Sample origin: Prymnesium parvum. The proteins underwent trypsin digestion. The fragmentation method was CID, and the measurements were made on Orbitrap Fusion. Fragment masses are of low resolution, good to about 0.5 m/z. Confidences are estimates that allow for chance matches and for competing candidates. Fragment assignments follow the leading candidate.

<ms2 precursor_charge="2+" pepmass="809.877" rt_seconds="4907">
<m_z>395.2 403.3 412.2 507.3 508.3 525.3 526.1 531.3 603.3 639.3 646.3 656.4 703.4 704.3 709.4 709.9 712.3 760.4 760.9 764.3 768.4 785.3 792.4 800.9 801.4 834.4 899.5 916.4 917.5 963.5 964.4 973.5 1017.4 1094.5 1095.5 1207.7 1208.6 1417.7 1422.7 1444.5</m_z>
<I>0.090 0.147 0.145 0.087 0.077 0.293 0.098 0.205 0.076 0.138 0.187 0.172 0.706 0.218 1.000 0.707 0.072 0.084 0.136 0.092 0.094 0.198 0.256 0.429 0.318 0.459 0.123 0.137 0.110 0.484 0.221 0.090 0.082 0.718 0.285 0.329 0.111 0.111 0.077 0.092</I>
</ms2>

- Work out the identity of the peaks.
  y3 +EVR 403.3, y4 +Q 531.3, y5 +D 646.3, y6 +G 703.4, y7 +M 834.4, y8 +E 963.5, y9 +M 1094.5, y10 +I 1207.7, y12 +PI 1417.7, y12^2 709.4, b4 412.2, b5 +I 525.3, b6 +M 656.4, b7 +E 785.3, b8 +M 916.4, b9 +G 973.5, b13 1444.5, b4-NH3 395.2, b5-H2O 507.3, b6-NH3 639.3, b7-NH3 768.4, b8-NH3 899.5, precursor-H2O^2 800.9, b5 isotope 526.1, y6 isotope 704.3, y8 isotope 964.4, y9 isotope 1095.5, y10 isotope 1208.6

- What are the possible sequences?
  1. NSPIIMEMGDQEVR (prob. 0.99)

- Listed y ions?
  y3, y4, y5, y6, y7, y8, y9, y10 and y12.

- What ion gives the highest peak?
  What appears at m/z 709.4 is y12^2, namely the last 12 residues (PIIMEMGDQEVR), charge 2+.